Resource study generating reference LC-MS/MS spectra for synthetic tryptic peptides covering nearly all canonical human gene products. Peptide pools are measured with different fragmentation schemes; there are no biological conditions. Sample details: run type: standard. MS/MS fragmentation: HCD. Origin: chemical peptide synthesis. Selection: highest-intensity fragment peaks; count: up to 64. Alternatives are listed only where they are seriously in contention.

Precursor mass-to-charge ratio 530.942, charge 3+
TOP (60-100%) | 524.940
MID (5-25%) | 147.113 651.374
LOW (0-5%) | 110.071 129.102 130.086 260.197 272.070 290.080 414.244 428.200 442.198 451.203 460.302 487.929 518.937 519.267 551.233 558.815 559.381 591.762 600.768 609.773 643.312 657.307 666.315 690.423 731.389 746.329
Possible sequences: {"EC(+57.02)GKAFAHMSVLIK": "near certain, 99%"}
Calculated mass: 1589.8058 Da
Share of listed intensity explained: 95%
Bonds covered: 9 of 13
Neutral mass: 1589.804 Da
Order taken from the database: G3-K4, A5-A7, S10-V11
Peak annotations: 147.113 = y1 +K | 260.197 = y2 +I | 559.381 = y5 +SVL | 690.423 = y6 +M | 414.244 = y7++ +H | 558.815 = y10++ +AFA | 651.374 = y12++ +GK | 731.389 = y13++ +C(+57.02) | 487.929 = y13+++ | 290.080 = b2 +EC(+57.02) | 451.203 = b8++ | 609.773 = b11++ +MSV | 666.315 = b12++ +L | 129.102 = y1-H2O | 130.086 = y1-NH3 | 272.070 = b2-H2O | 746.329 = b7-H2O | 442.198 = b8-H2O++ | 551.233 = b10-H2O++ | 600.768 = b11-H2O++ | 657.307 = b12-H2O++ | 524.940 = parent-H2O+++ | 110.071 = imm(H)